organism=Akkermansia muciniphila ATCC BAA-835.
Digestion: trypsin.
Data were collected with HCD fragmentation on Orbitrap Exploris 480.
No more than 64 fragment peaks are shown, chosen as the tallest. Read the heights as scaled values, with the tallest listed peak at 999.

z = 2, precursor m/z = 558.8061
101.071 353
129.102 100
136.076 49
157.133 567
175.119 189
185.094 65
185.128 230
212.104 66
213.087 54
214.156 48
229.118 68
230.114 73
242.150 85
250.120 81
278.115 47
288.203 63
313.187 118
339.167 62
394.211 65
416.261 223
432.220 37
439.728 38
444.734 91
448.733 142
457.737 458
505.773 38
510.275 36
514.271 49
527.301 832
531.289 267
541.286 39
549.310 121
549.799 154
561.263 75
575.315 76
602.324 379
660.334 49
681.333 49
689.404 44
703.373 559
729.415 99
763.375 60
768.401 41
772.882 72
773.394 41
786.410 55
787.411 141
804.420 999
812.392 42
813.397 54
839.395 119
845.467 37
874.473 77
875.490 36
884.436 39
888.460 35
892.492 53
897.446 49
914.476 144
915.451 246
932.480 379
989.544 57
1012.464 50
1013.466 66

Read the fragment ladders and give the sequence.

Charge 2+ and m/z 558.8061 put the neutral mass of the precursor at 1115.598 Da.

y series read C-terminus first; origin at water plus a proton (19.018):
y1 175.119: +156.101 = R
y2 288.203: +113.084 = L/I
y3 416.261: +128.058 = Q
y4 531.289: +115.028 = D
y5 602.324: +71.035 = A
y6 703.373: +101.049 = T
y7 804.420: +101.047 = T
y8 932.480: +128.060 = Q
Gap from the last y ion to MH+: 184.12 = a gap, perhaps A + L/I

The b ladder begins at 1.007 (a proton) and is read from the N-terminus:
b2 185.128: +184.121 = a gap, perhaps A + L/I
b3 313.187: +128.059 = Q

These singly charged ions give only part of the sequence: [184.121 Da]QTTADQLR. Leu and Ile weigh the same, so both are written L.

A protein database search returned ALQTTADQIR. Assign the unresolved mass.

184.121 = AL (calculated 184.121)
The whole peptide comes to 1115.593 Da, against 1115.598 measured.

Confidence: 99%
Assigned peaks:
- y1, 175.119
- y2, 288.203
- y3, 416.261
- y4, 531.289
- y5, 602.324
- y6, 703.373
- y7, 804.420
- y8, 932.480
- b2, 185.128
- b3, 313.187
- y7-H2O, 786.410
- y8-H2O, 914.476
- y8-NH3, 915.451
- y8-H2O(2+), 457.737
- a2, 157.133
- precursor-H2O(2+), 549.799
- internal-QT-H2O, 212.104
- internal-LQ-CO, 214.156
- internal-QT, 230.114
- internal-LQ, 242.150
- imm. Q, 101.071
Probable second peptide in the scan: IGRPDASDAEVEEAGR (3+), giving y4 432.220, y5 561.263, y6 660.334, b8 812.392, b10 1012.464